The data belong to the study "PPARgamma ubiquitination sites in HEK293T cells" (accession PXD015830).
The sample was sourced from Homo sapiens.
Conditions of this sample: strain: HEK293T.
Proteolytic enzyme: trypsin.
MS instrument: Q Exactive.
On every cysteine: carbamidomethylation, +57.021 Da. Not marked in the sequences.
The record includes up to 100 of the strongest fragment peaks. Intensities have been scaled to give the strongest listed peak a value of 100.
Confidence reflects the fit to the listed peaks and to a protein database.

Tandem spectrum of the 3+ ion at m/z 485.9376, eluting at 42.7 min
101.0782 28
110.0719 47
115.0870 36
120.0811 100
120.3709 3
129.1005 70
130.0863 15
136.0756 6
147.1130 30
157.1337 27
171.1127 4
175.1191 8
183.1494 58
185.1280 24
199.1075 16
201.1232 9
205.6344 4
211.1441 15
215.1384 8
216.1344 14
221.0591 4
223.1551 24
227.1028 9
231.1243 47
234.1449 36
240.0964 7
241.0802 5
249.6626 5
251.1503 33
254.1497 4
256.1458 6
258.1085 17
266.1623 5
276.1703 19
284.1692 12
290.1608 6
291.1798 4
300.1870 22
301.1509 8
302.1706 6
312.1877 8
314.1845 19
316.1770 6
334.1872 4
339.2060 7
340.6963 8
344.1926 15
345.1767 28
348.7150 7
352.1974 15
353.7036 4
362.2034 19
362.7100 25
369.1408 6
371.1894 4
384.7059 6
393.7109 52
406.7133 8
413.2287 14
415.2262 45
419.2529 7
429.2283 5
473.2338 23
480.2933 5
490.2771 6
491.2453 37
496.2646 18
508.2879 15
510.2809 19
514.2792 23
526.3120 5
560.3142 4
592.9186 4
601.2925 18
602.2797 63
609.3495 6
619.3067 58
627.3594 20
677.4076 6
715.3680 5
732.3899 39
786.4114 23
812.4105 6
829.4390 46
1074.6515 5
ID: FKHITPLQEQSK - 99%
Modified residues: none | Theoretical neutral mass: 1454.7882 Da | Explained intensity: 68% | Bond coverage: 10 of 11 | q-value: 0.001 | Organism: Homo sapiens | Precursor neutral mass: 1454.791 Da
Matched peaks:
120.0811  imm. F
129.1005  y1-18
602.2797  y5-17
619.3067  y5
183.1494  int. PL-28
110.0719  imm. H
829.4390  y7
415.2262  y7^2
732.3899  y6
491.2453  y4
234.1449  y2
251.1503  int. HI
147.1130  y1
345.1767  y3-17
362.7100  b6^2
223.1551  int. HI-28
473.2338  y4-18
627.3594  b5
276.1703  b2
362.2034  y3
314.1845  b5^2
601.2925  y5-18
258.1085  int. QE
199.1075  int. TP
130.0863  y1-17
211.1441  int. PL
344.1926  y3-18
352.1974  int. HIT
413.2287  b3
216.1344  y2-18
215.1384  int. IT
301.1509  y5-18^2
406.7133  y7-17^2
240.0964  int. QE-18
419.2529  b7^2
812.4105  y7-17
609.3495  b5-18
526.3120  b4
715.3680  y6-17
480.2933  int. KHIT
266.1623  int. KH
334.1872  int. HIT-18
353.7036  b6-18^2
371.1894  int. LQE
171.1127  int. TP-28